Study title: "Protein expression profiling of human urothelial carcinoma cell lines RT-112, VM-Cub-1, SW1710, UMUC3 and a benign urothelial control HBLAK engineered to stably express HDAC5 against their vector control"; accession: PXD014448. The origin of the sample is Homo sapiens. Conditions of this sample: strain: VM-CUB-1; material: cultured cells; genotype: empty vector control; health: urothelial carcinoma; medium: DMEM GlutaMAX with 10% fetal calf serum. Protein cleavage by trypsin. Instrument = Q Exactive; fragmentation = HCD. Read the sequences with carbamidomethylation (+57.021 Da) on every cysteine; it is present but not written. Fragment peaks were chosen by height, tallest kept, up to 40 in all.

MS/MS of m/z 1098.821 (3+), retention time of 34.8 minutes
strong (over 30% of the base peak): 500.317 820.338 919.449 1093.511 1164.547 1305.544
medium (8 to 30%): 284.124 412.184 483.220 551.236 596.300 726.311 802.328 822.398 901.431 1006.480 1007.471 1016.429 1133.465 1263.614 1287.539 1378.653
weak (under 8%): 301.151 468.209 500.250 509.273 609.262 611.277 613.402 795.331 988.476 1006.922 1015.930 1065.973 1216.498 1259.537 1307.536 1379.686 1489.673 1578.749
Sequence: EFHHGPDPTDTAPGEQAQDVASSPPESSFQK with an M+1 precursor
Assignment confidence: 45%
Other contenders: EFHHGPDPTDTAPGEQAQ[+0.9840]DVASSPPESSFQK - 20%; EFHHGPDPTDTAPGEQ[+0.9840]AQDVASSPPESSFQK - 15%; anything else - 20%
Peaks accounted for for the first candidate: 284.124 -> int. PGE, 412.184 -> int. PGEQ, 483.220 -> int. PGEQA, 509.273 -> y4+, 551.236 -> b4+, 596.300 -> y5+, 611.277 -> int. PGEQAQ, 802.328 -> b7-H2O+, 820.338 -> b7+, 822.398 -> y7+, 901.431 -> y8-H2O+, 919.449 -> y8+, 988.476 -> y9-H2O+, 1006.480 -> y9+, 1006.922 -> b19-H2O++, 1015.930 -> b19++, 1016.429 -> b19++ 13C, 1093.511 -> y10+, 1133.465 -> b10+, 1164.547 -> y11+, 1216.498 -> b11-H2O+, 1263.614 -> y12+, 1287.539 -> b12-H2O+, 1305.544 -> b12+, 1378.653 -> y13+, 1489.673 -> y14-NH3+